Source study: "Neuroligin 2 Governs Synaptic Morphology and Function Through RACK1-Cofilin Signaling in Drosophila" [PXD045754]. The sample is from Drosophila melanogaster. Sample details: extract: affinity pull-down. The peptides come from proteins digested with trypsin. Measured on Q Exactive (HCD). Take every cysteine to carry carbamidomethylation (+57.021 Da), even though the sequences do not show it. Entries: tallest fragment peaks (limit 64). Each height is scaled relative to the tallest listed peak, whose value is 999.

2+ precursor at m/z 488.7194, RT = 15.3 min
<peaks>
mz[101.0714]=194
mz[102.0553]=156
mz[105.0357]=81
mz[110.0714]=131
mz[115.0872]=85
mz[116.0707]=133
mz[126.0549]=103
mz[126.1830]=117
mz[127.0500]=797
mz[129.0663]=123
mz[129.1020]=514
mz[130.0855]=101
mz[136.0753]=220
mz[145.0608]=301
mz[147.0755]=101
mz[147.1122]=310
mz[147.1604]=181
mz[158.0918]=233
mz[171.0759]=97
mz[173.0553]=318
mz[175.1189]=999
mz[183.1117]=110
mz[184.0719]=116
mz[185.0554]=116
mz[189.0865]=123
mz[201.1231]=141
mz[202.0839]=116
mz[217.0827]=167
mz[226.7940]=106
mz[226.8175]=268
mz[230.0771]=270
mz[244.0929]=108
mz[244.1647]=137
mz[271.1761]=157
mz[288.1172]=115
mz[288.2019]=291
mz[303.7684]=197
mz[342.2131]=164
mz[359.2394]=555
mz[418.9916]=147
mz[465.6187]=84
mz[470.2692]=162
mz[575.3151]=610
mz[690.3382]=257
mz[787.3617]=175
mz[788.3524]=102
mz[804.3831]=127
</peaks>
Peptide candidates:
1. GDNDSEALR: confident
Molecular formula: C37H61N13O18; Precursor mass error: -1.5 ppm; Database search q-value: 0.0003; Source protein: MICOS complex subunit Mic60 (Mitofilin, P91928); Protein positions: 426-434; Measured neutral mass: 975.424 Da; Order not shown by the fragments: G1-D2, S5-E6
Assignments: 175.1189 -> y1, 575.3151 -> y5, 359.2394 -> y3, 173.0553 -> b2, 145.0608 -> a2, 288.2019 -> y2, 230.0771 -> internal DN, 690.3382 -> y6, 158.0918 -> y1-NH3, 787.3617 -> y7-NH3, 217.0827 -> internal SE, 342.2131 -> y3-NH3, 470.2692 -> y4-H2O, 271.1761 -> y2-NH3, 102.0553 -> Imm-E, 804.3831 -> y7, 189.0865 -> internal SE-CO, 202.0839 -> internal DN-CO, 288.1172 -> internal SEA